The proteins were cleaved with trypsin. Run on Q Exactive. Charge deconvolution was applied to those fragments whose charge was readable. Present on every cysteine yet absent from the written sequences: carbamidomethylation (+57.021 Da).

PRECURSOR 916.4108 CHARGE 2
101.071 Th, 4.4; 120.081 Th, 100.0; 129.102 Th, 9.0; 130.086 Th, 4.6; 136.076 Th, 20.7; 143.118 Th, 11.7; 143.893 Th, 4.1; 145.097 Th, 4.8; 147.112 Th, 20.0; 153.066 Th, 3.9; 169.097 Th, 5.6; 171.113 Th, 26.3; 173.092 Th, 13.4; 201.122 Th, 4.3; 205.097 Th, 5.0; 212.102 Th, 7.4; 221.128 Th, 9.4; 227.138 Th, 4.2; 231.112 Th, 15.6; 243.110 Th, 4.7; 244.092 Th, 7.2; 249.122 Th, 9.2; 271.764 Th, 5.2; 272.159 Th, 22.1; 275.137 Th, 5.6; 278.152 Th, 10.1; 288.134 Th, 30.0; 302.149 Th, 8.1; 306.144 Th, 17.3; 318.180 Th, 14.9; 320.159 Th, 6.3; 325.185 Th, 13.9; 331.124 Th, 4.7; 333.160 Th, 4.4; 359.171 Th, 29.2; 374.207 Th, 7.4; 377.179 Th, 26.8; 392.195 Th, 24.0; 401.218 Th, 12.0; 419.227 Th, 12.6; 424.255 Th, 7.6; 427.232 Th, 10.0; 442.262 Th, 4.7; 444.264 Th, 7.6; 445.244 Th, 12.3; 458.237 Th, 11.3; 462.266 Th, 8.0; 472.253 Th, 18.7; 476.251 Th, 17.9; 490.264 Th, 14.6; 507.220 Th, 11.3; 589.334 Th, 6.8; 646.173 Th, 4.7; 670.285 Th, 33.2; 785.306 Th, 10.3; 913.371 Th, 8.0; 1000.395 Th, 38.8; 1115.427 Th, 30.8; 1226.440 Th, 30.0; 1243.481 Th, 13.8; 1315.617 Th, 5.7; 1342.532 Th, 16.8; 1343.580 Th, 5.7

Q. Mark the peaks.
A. {"147.112": "y1", "1000.395": "y9", "1115.427": "y10", "1243.481": "y11", "171.113": "b2", "318.180": "b3", "419.227": "b4", "490.264": "b5", "589.334": "b6", "129.102": "y1-18", "130.086": "y1-17", "1226.440": "y11-17", "401.218": "b4-18", "472.253": "b5-18", "143.118": "a2", "462.266": "a5", "145.097": "internal TA-28", "173.092": "internal TA", "205.097": "internal GF", "221.128": "internal FT-28", "231.112": "internal FT-18", "244.092": "internal QD", "249.122": "internal FT", "272.159": "internal TAV", "288.134": "internal GFT-18", "302.149": "internal FTA-18", "306.144": "internal GFT", "320.159": "internal FTA", "377.179": "internal GFTA", "101.071": "imm. Q", "120.081": "imm. F", "136.076": "imm. Y"}

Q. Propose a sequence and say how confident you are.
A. LGFTAVQDAGADYDNM[Oxidation]K
How sure: 0.99

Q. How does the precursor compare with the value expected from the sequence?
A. Since the calculated m/z is 916.4120, the error works out to -1.3 ppm.

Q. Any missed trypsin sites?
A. Count: 0.

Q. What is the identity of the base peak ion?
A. The ion observed at m/z 120.081 is imm. F. It represents the immonium ion of phenylalanine.

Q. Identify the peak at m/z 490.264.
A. m/z 490.264 = b5; the first 5 residues (LGFTA), charge 1+.